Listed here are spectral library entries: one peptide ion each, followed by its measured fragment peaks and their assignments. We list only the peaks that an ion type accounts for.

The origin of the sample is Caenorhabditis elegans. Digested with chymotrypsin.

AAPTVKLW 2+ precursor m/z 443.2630
743.446 : 100 = y6
646.393 : 53 = y5
628.382 : 5 = y5-H2O
545.345 : 31 = y4
539.356 : 31 = int PTVKL
446.276 : 64 = y3
426.272 : 31 = int PTVK
341.255 : 15 = int VKL
329.219 : 23 = int TVK
318.181 : 31 = y2
298.176 : 22 = int PTV
280.166 : 33 = int PTV-H2O
205.097 : 36 = y1
187.087 : 2 = y1-H2O
159.092 : 21 = immonium W
143.081 : 28 = b2
115.086 : 52 = a2
Posterior probability: 99%